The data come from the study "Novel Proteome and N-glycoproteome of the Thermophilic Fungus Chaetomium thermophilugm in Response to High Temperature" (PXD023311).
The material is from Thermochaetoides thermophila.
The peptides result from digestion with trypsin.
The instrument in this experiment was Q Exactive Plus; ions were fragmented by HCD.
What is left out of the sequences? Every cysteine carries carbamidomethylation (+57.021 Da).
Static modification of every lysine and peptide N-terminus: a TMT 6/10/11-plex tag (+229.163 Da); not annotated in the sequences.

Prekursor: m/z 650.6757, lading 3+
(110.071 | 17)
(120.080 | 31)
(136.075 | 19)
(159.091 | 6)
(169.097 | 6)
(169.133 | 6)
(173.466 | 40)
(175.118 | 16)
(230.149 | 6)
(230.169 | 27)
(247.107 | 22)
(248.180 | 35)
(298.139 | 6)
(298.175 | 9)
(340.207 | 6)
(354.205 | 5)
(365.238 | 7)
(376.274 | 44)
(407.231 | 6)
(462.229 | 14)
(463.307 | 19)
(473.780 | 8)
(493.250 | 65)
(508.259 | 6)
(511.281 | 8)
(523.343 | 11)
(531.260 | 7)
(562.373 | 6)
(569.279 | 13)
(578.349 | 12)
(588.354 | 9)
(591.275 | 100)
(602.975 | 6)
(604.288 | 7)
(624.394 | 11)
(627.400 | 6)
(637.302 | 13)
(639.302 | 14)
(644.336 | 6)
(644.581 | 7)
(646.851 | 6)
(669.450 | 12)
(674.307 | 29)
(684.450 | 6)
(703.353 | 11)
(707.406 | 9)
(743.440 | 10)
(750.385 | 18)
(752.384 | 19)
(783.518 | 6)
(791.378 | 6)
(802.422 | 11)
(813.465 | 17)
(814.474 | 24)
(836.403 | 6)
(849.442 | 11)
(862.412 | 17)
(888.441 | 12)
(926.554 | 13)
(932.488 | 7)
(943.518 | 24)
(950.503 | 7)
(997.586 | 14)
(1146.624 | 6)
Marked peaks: 120.080: Imm-F; 175.118: y1; 230.169: tag ion; 604.288: y5; 639.302: b3; 703.353: y6; 752.384: b4; 802.422: y7; 849.442: b5
Leading candidate: DFM[+15.9949]IPAEVVVCPTAR (90%)
Elemental formula: C83[13C]4H141N20[15N]O25S2 | Precursor error: +5.1 ppm | Share of listed intensity explained: 15% | Bond coverage: 7 of 14 | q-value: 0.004 | Source protein: Pantoate--beta-alanine ligase (CTHT_0031170, G0S4J3) | Observed mass: 1949.005 Da | Residues the ladder does not order: D1-M3, A6-V8, C11-A14